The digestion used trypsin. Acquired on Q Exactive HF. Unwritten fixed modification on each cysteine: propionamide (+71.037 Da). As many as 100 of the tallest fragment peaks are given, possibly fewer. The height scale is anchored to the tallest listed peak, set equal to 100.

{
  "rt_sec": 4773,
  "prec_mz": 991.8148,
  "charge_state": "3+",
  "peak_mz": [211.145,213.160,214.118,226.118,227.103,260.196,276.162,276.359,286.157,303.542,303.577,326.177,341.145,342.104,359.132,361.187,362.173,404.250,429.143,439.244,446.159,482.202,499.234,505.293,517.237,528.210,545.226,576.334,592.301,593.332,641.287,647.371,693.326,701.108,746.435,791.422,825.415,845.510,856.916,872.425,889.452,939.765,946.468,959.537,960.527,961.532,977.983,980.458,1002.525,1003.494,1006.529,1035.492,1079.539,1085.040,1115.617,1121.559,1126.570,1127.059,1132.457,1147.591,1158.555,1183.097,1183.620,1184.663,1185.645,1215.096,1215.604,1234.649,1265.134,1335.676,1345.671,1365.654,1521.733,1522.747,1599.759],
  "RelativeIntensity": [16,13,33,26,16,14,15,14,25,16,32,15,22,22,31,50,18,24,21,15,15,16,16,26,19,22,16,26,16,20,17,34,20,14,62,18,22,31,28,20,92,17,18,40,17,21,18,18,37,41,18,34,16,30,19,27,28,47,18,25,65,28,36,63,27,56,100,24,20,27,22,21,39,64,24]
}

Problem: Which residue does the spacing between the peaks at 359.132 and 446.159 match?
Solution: gap=87.027; residue=serine (S); residue mass=87.032

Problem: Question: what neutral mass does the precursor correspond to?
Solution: 2972.423 Da, i.e. (m/z − 1.00728) × 3.

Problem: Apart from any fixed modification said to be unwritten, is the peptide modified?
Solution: Affirmative: oxidation on M15.

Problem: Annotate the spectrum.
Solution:
260.20	y_2
404.25	y_4
505.29	y_5
576.33	y_6
647.37	y_7
746.44	y_8
845.51	y_9
959.54	y_10
1184.66	y_12
856.92	y_16^2
977.98	y_18^2
1035.49	y_19^2
1085.04	y_20^2
1158.56	y_21^2
1215.10	y_22^2
1365.65	y_25^2
359.13	b_3
446.16	b_4
545.23	b_5
1003.49	y_19-CH4SO^2
1183.10	y_22-CH4SO^2
517.24	a_5
362.17	int(FVD)
1215.60	y_22^2 iso1

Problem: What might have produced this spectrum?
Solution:
1. WGDSVLFVDLEHEDM(+15.99)PQNVVAATSGLK [99%]

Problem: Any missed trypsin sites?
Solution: None.

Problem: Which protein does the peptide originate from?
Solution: Large ribosomal subunit protein uL4m (MRPL4, Q32PI6), residues 212 to 238.